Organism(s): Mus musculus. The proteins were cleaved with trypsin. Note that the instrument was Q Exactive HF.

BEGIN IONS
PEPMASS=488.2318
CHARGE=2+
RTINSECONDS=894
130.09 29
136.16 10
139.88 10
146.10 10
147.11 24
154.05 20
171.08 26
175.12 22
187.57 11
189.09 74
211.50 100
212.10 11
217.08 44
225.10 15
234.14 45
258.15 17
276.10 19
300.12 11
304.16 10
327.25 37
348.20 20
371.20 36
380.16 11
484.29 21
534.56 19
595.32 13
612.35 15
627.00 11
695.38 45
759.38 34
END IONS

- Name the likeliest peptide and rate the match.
  SEM[+15.9949]QIHSK
P(correct): 99%
Also possible: none close

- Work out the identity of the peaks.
  m/z 130.09: y1-17
m/z 147.11: y1
m/z 189.09: a2
m/z 217.08: b2
m/z 225.10: internal HS
m/z 234.14: y2
m/z 276.10: internal M[+15.9949]Q
m/z 300.12: b3-64
m/z 371.20: y3
m/z 484.29: y4
m/z 595.32: y5-17
m/z 612.35: y5
m/z 695.38: y6-64
m/z 759.38: y6

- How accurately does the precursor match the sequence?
  The mass error is -0.1 ppm, as the calculated m/z is 488.2318.

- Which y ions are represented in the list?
  y1, y2, y3, y4, y5 and y6.

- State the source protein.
  Zinc finger protein 384 (Zfp384, Q3U1E7), residues 382 to 389 (shared; other genes: 1).